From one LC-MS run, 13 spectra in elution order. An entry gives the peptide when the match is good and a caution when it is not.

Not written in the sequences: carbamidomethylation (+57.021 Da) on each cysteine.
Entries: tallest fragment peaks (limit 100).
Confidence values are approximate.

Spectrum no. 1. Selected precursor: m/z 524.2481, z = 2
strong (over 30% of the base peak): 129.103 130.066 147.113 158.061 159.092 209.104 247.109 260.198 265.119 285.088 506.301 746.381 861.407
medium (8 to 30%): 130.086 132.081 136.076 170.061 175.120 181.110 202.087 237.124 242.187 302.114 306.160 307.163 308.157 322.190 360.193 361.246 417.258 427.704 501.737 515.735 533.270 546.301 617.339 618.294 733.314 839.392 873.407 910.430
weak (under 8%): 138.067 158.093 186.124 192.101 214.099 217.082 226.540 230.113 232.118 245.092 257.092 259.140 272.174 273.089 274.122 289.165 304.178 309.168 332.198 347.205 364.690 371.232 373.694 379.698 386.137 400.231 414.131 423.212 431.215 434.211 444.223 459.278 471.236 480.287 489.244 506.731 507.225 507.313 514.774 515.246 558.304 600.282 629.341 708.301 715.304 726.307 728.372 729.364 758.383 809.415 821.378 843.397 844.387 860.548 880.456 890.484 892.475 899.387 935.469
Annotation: nothing assigned
Possible peptides: no peptide assigned

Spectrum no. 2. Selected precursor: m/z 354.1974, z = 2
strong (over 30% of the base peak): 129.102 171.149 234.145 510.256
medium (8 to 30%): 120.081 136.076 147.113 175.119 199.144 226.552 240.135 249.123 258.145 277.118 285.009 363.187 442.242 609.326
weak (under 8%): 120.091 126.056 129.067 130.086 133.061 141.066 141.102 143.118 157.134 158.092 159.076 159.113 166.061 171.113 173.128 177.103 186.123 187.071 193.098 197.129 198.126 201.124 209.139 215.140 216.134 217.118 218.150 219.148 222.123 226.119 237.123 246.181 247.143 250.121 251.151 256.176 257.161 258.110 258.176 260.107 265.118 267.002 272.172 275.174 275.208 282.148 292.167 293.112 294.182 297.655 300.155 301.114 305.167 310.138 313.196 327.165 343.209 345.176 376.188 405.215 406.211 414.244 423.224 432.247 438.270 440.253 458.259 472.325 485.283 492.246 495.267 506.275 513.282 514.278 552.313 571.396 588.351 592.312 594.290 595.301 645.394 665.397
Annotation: nothing assigned
Possible peptides: none found

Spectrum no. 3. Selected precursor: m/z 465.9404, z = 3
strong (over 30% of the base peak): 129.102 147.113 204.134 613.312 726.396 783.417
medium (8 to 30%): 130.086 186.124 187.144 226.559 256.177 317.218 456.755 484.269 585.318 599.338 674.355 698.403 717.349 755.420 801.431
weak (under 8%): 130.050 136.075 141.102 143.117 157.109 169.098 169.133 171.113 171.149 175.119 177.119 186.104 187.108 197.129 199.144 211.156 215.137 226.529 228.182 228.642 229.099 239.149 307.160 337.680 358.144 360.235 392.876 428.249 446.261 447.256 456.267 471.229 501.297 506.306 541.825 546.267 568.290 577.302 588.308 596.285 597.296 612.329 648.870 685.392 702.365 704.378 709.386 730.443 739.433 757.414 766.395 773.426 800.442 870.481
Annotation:
175.119: y1
360.235: y3
685.392: y6
506.306: y9^2
541.825: y10^2
599.338: y11^2
648.870: y12^2
199.144: b2
157.109: y1-H2O
171.149: a2
698.403: prec^2
Possible peptides:
  VVDALGRPIDGKR, moderate, 80%
Likely also present: RVPMELGK/2 at m/z 465.27, with y1 147.113, y2 204.134, b2 256.177, y3 317.218, y4 446.261, b4 484.269, y5 577.302, b5 613.312, y6 674.355, b6 726.396, y7 773.426, b7 783.417

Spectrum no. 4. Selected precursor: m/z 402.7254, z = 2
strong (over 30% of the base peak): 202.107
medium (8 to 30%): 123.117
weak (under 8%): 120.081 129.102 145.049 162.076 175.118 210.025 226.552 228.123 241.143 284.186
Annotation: nothing assigned
Possible peptides: no reliable match

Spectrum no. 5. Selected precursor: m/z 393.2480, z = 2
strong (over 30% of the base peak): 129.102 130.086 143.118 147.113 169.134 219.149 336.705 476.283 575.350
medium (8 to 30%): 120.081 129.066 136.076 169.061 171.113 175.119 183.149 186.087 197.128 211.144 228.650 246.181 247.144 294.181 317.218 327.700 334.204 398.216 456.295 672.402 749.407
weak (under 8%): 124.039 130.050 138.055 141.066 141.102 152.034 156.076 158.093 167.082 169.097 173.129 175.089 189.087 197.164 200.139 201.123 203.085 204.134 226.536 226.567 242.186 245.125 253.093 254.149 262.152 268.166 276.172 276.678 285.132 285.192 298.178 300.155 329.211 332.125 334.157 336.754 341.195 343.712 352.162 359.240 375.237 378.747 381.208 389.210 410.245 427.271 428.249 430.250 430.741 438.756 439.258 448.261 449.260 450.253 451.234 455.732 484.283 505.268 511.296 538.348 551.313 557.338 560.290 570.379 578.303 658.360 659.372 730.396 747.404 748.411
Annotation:
175.119: y1
262.152: y2
375.237: y3
476.283: y4
575.350: y5
672.402: y6
336.705: y6^2
211.144: b2
158.093: y1-NH3
245.125: y2-NH3
557.338: y5-H2O
327.700: y6-H2O^2
183.149: a2
298.178: internal PVT
Possible peptides:
  LPVTISR, high, 90%
  IPVTISR, very low, 10%

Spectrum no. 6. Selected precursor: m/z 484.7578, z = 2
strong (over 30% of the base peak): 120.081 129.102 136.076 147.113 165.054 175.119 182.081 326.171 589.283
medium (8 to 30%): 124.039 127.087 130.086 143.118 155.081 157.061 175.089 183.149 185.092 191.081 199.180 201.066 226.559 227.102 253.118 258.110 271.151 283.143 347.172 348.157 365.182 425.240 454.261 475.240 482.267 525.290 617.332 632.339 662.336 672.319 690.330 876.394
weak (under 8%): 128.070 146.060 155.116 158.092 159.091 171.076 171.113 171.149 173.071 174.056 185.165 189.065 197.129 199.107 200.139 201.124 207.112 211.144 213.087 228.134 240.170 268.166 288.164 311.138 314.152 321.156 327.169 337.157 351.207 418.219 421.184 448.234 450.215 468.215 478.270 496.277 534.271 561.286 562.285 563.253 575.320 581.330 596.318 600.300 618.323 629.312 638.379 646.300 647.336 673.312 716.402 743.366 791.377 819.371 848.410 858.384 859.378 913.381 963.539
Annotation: nothing assigned
Possible peptides: unidentified

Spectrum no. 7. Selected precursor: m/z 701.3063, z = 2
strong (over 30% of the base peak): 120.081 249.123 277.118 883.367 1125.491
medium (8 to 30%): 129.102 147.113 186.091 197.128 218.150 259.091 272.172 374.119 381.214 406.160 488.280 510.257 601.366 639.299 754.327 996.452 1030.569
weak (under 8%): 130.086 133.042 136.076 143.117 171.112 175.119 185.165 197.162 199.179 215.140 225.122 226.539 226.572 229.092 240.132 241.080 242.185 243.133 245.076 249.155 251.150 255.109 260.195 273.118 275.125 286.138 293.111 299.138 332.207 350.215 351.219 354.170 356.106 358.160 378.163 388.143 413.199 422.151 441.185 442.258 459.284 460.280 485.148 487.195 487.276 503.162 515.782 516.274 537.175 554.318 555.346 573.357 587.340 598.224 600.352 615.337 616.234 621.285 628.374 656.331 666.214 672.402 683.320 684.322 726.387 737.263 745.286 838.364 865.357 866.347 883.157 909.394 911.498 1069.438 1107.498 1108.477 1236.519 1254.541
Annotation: nothing assigned
Possible peptides: no peptide assigned

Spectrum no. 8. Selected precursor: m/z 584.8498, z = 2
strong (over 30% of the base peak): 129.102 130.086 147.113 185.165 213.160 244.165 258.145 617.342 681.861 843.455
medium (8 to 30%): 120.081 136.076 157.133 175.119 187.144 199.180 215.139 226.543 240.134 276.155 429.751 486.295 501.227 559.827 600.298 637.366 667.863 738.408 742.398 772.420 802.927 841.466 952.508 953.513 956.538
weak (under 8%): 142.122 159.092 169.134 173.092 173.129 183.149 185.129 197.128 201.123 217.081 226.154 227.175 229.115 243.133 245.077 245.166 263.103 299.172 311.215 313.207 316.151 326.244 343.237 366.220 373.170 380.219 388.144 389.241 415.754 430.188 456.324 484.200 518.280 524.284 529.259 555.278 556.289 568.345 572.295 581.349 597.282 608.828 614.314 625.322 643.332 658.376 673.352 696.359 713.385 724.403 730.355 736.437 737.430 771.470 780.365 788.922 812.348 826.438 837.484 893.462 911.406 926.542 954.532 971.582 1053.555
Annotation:
147.113: y1
244.165: y2
343.237: y3
572.295: y5
673.352: y6
956.538: y9
213.160: b2
129.102: y1-H2O
130.086: y1-NH3
226.154: y2-H2O
555.278: y5-NH3
185.165: a2
Possible peptides:
  VIGILTNDVPK, very low, 30%
  VGIILTNDVPK, very low, 10%
Likely also present: LTDTVLSVYR/2 at m/z 583.82, with y1 175.119, b2 215.139, y4 524.284, y5 637.366, y6 736.437, y7 837.484, y8 952.508, y9 1053.555

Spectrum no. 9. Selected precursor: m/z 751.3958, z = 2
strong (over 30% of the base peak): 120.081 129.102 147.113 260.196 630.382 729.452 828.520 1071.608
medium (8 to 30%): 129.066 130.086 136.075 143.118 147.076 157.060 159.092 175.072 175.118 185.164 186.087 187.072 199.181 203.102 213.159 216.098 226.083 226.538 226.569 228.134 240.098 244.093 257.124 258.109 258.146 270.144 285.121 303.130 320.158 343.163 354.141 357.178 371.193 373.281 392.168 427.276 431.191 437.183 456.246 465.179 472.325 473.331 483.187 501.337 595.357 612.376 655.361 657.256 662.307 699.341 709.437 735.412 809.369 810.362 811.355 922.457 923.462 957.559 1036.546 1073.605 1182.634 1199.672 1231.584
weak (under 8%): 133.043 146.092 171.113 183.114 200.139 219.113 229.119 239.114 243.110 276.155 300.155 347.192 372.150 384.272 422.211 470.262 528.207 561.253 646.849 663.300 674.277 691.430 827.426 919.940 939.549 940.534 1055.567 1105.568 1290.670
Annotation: nothing assigned
Possible peptides: unknown

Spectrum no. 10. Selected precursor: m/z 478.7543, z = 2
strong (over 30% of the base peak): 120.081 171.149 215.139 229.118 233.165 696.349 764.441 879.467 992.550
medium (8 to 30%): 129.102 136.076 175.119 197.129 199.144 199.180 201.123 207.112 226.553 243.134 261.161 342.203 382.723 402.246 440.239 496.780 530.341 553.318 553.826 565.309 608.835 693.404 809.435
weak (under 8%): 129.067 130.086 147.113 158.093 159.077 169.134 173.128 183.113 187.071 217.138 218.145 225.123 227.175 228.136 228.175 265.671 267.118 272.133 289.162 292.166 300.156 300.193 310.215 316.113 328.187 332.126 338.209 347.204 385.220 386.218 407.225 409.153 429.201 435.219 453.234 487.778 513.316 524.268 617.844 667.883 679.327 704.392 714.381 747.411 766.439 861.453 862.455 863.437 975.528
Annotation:
175.119: y1
402.246: y3
565.309: y4
696.349: y5
809.435: y6
261.161: b2
158.093: y1-NH3
385.220: y3-NH3
679.327: y5-NH3
233.165: a2
409.153: internal MYN
120.081: imm F
136.076: imm Y
Possible peptides:
  FLMYNIR, moderate, 80%
Likely also present: VVELLDAYKLNR/3 at m/z 478.28, with b2 199.144, y2 289.162, b3 328.187, y4 530.341, y5 693.404, y6 764.441, y7 879.467, y8 992.550

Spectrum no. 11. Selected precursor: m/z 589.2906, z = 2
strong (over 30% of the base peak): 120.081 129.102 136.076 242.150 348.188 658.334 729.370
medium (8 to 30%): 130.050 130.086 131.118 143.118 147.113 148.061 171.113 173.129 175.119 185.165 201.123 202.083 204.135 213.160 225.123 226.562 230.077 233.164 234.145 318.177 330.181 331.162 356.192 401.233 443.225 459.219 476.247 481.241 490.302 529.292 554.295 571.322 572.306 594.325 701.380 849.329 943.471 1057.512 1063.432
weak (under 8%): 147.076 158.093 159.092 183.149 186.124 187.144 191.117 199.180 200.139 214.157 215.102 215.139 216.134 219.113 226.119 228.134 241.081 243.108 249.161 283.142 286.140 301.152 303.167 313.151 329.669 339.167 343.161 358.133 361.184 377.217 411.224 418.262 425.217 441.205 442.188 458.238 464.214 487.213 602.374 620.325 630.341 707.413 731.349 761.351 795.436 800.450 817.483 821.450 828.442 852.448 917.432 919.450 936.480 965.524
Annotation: nothing assigned
Possible peptides: no peptide assigned
Several fragments fit a peptide of similar m/z: RMLQEAVDNLIYNGK/3 at m/z 588.64, with y1 147.113, y2 204.135, y3 318.177, b3 401.233, y4 481.241, b4 529.292, y5 594.325, b5 658.334, y6 707.413, b6 729.370, y7 821.450, b7 828.442, y8 936.480, b8 943.471, b9 1057.512

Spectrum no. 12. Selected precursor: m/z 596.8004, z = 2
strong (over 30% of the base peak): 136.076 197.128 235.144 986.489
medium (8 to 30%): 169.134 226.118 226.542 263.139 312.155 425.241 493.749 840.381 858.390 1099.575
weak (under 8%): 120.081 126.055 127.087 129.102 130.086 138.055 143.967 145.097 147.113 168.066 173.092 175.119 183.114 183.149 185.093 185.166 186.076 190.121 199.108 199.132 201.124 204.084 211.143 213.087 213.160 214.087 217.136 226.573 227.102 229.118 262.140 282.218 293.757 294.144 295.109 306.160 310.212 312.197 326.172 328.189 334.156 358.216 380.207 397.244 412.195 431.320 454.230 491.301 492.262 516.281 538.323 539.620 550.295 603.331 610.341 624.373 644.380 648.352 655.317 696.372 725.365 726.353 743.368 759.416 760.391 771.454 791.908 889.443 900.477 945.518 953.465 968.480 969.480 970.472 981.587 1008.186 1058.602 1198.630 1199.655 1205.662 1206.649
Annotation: nothing assigned
Possible peptides: no confident match
Several fragments fit a peptide of similar m/z: ATPQWFISVDKNNLR/3 at m/z 596.98, with b2 173.092, y1 175.119, y5 644.380, y6 759.416, y8 945.518, y9 1058.602, y10 1205.662

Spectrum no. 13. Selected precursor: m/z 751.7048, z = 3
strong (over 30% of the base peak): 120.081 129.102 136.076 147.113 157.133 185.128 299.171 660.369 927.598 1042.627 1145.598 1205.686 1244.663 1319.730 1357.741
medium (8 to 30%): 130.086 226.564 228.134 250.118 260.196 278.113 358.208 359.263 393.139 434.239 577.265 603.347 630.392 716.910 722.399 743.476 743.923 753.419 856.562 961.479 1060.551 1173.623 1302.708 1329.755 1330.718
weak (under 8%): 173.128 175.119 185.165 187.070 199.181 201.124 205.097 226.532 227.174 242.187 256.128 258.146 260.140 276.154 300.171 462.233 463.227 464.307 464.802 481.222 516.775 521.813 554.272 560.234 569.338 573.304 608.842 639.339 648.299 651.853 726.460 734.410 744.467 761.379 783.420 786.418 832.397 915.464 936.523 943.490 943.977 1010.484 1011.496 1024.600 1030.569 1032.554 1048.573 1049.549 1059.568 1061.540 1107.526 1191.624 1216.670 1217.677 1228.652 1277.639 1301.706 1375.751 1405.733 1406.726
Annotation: nothing assigned
Possible peptides: no confident match

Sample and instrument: The sample was obtained from Fervidobacterium pennivorans DSM 9078. Sample details: strain: DSM 9078; genome: CP003260. Enzyme: trypsin. MS instrument: Orbitrap Exploris 480.